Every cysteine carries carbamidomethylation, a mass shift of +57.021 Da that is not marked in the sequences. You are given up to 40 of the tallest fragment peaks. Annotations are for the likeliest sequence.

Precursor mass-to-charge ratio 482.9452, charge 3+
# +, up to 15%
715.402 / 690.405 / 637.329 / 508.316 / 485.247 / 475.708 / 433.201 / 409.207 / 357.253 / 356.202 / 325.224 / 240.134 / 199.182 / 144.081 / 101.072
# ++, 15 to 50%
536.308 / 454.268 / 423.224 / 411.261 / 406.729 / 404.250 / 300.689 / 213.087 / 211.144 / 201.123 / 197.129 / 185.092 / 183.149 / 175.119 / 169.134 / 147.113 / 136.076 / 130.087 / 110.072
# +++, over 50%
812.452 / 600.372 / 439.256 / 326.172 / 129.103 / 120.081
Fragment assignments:
y1 +K	147.113
y3 +KE	404.250
y5 +PV	600.372
y5 2+	300.689
y6 +D	715.402
y7 +P	812.452
y7 2+	406.729
b2 +PL	211.144
b3 +D	326.172
b4 +I	439.256
b5 +P	536.308
y1-H2O	129.103
y1-NH3	130.087
a2	183.149
a4	411.261
a5	508.316
internal-PV-CO	169.134
internal-PD-CO	185.092
internal-PV	197.129
internal-PD	213.087
internal-PVK	325.224
internal-PVPD	409.207
internal-PVKE	454.268
Match: PLDIPVPDPVKEK
How sure: secure
Modifications: none | Calculated mass: 1445.8130 Da | Error: +0.5 ppm | Share of listed intensity explained: 72% | Backbone bonds with an ion: 9 of 12 | Organism: Homo sapiens | Observed mass: 1445.814 Da | Residues whose order the peaks leave open: P1-L2, P9-V10, K11-E12

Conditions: The biological source of the sample is Homo sapiens. Sample details: material: liver tissue; method: LC-MS/MS, Q Exactive HF. Fragmentation technique: HCD.